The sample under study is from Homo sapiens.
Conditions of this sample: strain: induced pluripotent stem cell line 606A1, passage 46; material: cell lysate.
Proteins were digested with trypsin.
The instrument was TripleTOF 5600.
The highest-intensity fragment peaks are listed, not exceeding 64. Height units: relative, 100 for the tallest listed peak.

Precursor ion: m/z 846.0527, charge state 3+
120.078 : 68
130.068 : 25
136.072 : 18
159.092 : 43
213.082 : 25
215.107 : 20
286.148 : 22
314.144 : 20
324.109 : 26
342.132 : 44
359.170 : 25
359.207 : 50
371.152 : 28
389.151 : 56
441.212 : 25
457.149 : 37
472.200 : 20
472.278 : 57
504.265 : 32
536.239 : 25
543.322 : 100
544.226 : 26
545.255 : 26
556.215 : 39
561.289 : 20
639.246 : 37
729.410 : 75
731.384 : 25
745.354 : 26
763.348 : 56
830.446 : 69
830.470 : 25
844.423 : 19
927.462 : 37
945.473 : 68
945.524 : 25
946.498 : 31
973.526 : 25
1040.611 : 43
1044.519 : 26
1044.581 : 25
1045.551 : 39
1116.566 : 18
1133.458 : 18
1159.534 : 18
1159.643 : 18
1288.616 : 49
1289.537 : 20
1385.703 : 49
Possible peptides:
- GAFC(cam)DLVWSDPEDVDTWAISPR: 0.90
Modifications: carbamidomethylation on C4 | Error: -0.5 ppm | Explained intensity: 44% | Backbone bonds with an ion: 7 of 21 | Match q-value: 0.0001 | From protein: Serine/threonine-protein phosphatase 6 catalytic subunit (PPP6C, O00743) | Residues: 189-210 | Taxon: Homo sapiens | Residues the ladder does not order: G1-V7, W8-P11, E12-V14, A18-I19, S20-R22
Marked peaks: 359.21 y3 +SPR | 543.32 y5 +AI | 729.41 y6 +W | 830.45 y7 +T | 945.47 y8 +D | 1288.62 y11 +EDV | 763.35 b7 | 927.46 y8-H2O | 1133.46 b10-H2O | 342.13 int. DPE | 359.17 int. TWA | 389.15 int. C(cam)DL | 120.08 F immonium | 159.09 W immonium